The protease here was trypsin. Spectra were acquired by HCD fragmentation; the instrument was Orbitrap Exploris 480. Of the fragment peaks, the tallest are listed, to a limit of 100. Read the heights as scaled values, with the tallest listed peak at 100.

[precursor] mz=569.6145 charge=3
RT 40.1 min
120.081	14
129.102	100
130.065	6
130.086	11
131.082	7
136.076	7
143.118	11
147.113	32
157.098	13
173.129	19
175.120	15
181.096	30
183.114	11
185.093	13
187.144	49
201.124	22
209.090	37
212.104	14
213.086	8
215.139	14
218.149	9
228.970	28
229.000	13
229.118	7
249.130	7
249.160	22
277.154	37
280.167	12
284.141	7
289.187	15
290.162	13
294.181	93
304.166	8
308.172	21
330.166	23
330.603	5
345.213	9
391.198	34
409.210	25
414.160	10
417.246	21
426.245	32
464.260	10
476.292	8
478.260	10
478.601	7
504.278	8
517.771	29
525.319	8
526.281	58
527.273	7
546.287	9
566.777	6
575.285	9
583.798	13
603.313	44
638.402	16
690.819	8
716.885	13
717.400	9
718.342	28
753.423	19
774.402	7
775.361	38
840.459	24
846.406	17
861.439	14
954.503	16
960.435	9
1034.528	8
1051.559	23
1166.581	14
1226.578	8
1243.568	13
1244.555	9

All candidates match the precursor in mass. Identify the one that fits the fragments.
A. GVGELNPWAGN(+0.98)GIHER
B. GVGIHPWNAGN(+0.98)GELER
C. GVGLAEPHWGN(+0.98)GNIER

Select B (GVGIHPWNAGN(+0.98)GELER).

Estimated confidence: 0.99
Labelled peaks: 129.102: a2, 157.098: b2, 175.120: y1, 304.166: y2, 308.172: internal GIH, 417.246: y3, 464.260: b5, 546.287: y4, 603.313: y5, 690.819: y12++, 718.342: y6, 775.361: y7, 846.406: y8, 861.439: b8, 960.435: y9, 1243.568: y11